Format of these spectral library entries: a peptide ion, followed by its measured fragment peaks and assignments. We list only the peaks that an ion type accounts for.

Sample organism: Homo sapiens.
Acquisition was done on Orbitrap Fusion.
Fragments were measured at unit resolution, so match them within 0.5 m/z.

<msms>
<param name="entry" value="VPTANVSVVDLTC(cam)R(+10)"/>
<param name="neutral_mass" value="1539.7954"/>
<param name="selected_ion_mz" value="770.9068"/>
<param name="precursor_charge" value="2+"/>
<mass_to_charge>959.46 960.40 559.29 1172.50 1058.51 1344.63 1243.54 773.31 483.24 872.43 1345.57 1173.49 1244.51 1059.45 169.07 197.12 674.28 466.22 270.08 721.51 185.09 369.12 774.29 873.42 554.28 582.40 455.25 484.21 298.12 351.14 341.16 446.30 560.22 428.13 675.32 1155.49 651.23</mass_to_charge>
<I>1.000 0.483 0.388 0.309 0.284 0.271 0.266 0.253 0.214 0.203 0.193 0.193 0.191 0.170 0.159 0.159 0.153 0.129 0.128 0.125 0.114 0.105 0.101 0.093 0.089 0.086 0.084 0.073 0.073 0.073 0.070 0.064 0.062 0.062 0.052 0.050 0.047</I>
<annotation>"y8+" "y8+ isotope" "y4+" "y10+" "y9+" "y12+" "y11+" "y6+" "b5+" "y7+" "y12+ isotope" "y10+ isotope" "y11+ isotope" "y9+ isotope" "a2+" "b2+" "y5+" "b5-NH3+" "a3+" "y13++" "y1+" "b4+" "y6+ isotope" "y7+ isotope" "a6+" "b6+" "a5+" "b5+ isotope" "b3+" "b4-H2O+" "a4+" "y3+" "y4+ isotope" "y3-H2O+" "y5+ isotope" "y10-NH3+" "b7-H2O+"</annotation>
</msms>
Est. probability: 99%

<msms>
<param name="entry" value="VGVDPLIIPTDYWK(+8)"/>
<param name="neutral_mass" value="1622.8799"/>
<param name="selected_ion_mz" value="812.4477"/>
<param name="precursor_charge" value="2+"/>
<mass_to_charge>817.36 930.43 818.36 324.21 1253.67 931.41 371.18 1043.52 1254.61 341.20 157.04 1044.51 504.28 1156.60 159.07 619.33 694.42 799.40 372.18 256.08 581.31</mass_to_charge>
<I>1.000 0.460 0.444 0.312 0.292 0.292 0.246 0.199 0.195 0.165 0.151 0.146 0.107 0.082 0.082 0.080 0.070 0.068 0.066 0.063 0.062</I>
<annotation>"y6+" "y7+" "y6+ isotope" "y2-NH3+" "y10+" "y7+ isotope" "b4+" "y8+" "y10+ isotope" "y2+" "b2+" "y8+ isotope" "y3+" "y9+" "W immonium" "y4+" "b7+" "y6-H2O+" "b4+ isotope" "b3+" "b6+"</annotation>
</msms>
Est. probability: 99%